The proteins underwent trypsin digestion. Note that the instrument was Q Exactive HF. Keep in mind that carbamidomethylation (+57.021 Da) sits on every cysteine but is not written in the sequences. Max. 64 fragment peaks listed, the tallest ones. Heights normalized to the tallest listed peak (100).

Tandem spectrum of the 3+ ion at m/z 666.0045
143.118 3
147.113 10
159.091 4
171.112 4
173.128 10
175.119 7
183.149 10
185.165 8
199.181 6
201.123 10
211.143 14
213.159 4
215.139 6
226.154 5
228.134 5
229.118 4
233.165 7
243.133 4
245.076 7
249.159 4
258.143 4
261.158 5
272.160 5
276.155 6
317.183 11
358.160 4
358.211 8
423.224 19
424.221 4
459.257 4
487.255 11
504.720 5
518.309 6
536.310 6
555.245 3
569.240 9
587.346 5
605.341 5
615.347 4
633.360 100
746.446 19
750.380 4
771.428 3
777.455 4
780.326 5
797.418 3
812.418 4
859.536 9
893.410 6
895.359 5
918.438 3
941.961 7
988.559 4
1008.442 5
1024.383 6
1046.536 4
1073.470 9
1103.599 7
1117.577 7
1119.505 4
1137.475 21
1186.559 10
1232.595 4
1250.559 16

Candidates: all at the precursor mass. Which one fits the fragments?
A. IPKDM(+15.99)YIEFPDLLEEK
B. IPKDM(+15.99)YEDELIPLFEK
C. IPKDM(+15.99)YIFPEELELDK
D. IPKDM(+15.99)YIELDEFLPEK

B
The counts of b and y ions that match are 4 for A, 18 for B, 3 for C and 7 for D.

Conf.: secure, 99%
Fragment matches:
147.113 y1
276.155 y2
423.224 y3
536.310 y4
633.360 y5
317.183 y5++
746.446 y6
859.536 y7
988.559 y8
1103.599 y9
941.961 y15++
211.143 b2
893.410 b7
1008.442 b8
504.720 b8++
1137.475 b9
569.240 b9++
1250.559 b10
258.143 y2-H2O
615.347 y5-H2O
1186.559 b10-CH4SO
183.149 a2
215.139 EL-CO internal
226.154 PK internal
233.165 LF-CO internal
243.133 EL internal
245.076 ED internal
261.158 LF internal
358.160 DEL internal
358.211 PLF internal
487.255 PLFE internal
780.326 PKDM(+15.99)YE internal